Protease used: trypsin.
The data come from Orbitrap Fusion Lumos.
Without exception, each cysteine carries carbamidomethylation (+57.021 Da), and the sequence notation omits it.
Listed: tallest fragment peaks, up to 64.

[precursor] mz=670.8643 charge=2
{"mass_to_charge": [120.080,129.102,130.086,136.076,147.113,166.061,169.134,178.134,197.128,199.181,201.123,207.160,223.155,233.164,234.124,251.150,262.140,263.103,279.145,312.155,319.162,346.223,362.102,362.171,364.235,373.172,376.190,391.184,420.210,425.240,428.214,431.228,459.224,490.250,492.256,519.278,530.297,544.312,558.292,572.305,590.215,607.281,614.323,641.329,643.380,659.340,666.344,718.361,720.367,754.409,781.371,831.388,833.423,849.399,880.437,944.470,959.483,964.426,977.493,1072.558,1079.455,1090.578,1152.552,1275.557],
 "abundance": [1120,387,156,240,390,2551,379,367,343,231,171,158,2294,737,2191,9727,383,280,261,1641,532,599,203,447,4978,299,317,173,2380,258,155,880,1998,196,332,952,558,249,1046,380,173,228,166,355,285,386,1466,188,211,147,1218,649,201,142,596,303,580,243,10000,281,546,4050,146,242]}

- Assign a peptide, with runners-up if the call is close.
  1. IHLPVDFVTGDK (high, 99%)

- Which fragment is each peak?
  147.113 y1, 262.140 y2, 319.162 y3, 420.210 y4, 519.278 y5, 666.344 y6, 781.371 y7, 880.437 y8, 977.493 y9, 1090.578 y10, 614.323 y11++, 251.150 b2, 364.235 b3, 129.102 y1-H2O, 130.086 y1-NH3, 959.483 y9-H2O, 1072.558 y10-H2O, 346.223 b3-H2O, 223.155 a2, 169.134 int. PV-CO, 197.128 int. PV, 201.123 int. VT, 263.103 int. DF, 312.155 int. PVD, 362.171 int. VDF, 373.172 int. VTGD, 425.240 int. LPVD, 459.224 int. PVDF, 558.292 int. PVDFV, 659.340 int. PVDFVT, 120.080 imm. F

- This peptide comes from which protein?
  Phosphoglycerate kinase (g.25710, A0A1B6FQ82, Cuerna arida), residues 278 to 289.

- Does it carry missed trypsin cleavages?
  Missed cleavages: none.